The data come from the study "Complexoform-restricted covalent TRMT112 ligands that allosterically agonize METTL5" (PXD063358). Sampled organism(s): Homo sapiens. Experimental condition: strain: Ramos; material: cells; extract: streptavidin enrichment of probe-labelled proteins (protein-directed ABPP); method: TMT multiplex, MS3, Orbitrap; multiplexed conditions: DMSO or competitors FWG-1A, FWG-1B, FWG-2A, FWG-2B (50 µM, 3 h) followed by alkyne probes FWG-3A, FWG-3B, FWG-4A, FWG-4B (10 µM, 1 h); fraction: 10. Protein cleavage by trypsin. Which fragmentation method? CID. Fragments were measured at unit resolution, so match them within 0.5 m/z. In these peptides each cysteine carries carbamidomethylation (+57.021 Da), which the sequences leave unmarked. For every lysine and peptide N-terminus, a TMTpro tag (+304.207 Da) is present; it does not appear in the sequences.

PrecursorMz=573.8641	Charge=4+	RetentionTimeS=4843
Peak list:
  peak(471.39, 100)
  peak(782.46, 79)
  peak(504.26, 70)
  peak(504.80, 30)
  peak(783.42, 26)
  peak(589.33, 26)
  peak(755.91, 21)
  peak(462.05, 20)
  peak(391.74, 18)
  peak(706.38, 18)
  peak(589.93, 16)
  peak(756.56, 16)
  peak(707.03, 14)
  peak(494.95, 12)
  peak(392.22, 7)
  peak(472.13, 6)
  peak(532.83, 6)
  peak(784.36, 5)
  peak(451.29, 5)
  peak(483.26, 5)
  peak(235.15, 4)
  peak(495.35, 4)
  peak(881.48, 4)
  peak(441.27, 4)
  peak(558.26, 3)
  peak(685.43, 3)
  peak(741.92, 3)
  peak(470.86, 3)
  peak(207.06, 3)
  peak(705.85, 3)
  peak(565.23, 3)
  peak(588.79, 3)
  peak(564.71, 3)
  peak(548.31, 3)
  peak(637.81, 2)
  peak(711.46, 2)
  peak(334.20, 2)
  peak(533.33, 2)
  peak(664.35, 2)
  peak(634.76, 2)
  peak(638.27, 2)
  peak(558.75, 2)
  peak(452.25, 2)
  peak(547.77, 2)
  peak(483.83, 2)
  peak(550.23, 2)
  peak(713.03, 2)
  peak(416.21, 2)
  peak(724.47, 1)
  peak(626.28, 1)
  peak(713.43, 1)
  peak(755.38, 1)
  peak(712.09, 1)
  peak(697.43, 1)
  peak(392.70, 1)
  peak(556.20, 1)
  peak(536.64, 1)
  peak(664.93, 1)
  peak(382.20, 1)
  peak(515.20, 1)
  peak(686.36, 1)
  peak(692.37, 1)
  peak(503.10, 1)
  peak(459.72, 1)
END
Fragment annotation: 685.43: y6 | 782.46: y7 +P | 391.74: y7²⁺ | 881.48: y8 +V | 441.27: y8²⁺ | 558.26: y10²⁺ +PH | 532.83: b4²⁺ | 589.33: b5²⁺ +L | 706.38: b7²⁺ +PH | 471.39: b7³⁺ | 755.91: b8²⁺ +V | 504.26: b8³⁺ | 686.36: y6 13C | 783.42: y7 13C
Candidate: VKEVLPHVPLGVIQR
How sure: 99%
Competing matches: nothing close
Modifications: only the fixed ones
Theoretical neutral mass: 2291.4339 Da
Error: -2.9 ppm
Matched intensity: 64%
Cleavages seen: 5 of 14
Protein's organism: Homo sapiens
Measured neutral mass: 2291.427 Da
Order taken from the database: V1-V4, P6-H7, L10-R15